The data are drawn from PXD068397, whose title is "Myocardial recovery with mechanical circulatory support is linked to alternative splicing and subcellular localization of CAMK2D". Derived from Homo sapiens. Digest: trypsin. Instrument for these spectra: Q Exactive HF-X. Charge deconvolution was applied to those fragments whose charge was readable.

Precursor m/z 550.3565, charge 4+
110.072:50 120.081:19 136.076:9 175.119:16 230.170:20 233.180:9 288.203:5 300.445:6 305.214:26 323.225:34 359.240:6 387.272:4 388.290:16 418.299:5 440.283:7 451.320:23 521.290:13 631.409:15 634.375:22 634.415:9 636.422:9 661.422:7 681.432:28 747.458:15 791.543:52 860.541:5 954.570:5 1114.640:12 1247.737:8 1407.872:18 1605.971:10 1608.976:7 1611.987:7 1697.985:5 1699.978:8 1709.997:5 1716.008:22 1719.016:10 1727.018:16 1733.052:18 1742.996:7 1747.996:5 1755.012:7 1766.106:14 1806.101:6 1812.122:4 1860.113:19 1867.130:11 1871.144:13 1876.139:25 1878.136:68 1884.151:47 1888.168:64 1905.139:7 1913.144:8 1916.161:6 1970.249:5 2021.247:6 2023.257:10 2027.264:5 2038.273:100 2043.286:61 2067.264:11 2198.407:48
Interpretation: [TMTpro]-SELIIK[TMTpro]DALRK[TMTpro] (90%)
Modified residues: a TMTpro tag on the N-terminus, a TMTpro tag on K6 and a TMTpro tag on K11; Elemental formula: C81[13C]21H179N19[15N]6O26; Calculated mass: 2197.3980 Da; Precursor error: -0.5 ppm; Share of listed intensity explained: 20%; Cleavages seen: 6 of 10; Protein match: Titin (TTN, Q8WZ42); Taxon: Homo sapiens; Neutral mass: 2197.397 Da; Order not shown by the fragments: S1-E2, K6-D7, A8-R10
Peak labels: y1 +K[TMTpro] 451.320, y4 +ALR 791.543, b2 +[TMTpro]-SE 521.290, b3 +L 634.375, b4 +I 747.458, b5 +I 860.541, b7 +K[TMTpro]D 1407.872, y6-NH3^2+ 661.422, parent 2198.407, whole tag 305.214